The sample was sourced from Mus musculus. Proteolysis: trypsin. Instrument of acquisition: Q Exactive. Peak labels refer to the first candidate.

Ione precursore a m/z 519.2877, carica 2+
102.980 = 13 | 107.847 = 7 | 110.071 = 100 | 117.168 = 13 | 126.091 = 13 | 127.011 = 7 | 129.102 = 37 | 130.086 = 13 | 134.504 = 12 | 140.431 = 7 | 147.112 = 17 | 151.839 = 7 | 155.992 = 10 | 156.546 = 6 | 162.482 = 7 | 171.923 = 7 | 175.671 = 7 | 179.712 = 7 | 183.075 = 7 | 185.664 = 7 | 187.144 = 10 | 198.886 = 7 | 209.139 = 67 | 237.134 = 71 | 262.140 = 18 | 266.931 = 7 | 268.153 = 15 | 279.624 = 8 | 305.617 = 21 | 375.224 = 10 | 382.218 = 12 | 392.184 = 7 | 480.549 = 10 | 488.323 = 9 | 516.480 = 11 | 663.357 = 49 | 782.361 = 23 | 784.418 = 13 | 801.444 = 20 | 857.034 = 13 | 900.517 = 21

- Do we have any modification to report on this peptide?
  The answer is yes: acetylation on K4.

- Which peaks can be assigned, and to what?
  147.11 y1 +K; 262.14 y2 +D; 375.22 y3 +I; 801.44 y6 +QK(ac)Q; 900.52 y7 +V; 237.13 b2 +HV; 268.15 b4++ +QK(ac); 663.36 b5 +Q; 129.10 y1-H2O; 130.09 y1-NH3; 784.42 y6-NH3; 209.14 a2; 110.07 immonium H; 126.09 immonium K(ac)-NH3

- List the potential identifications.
  HVQK(ac)QIDK, firm, 99%

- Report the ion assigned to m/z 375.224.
  Ion y3 is the peak at m/z 375.224: the last 3 residues (IDK), charge 1+.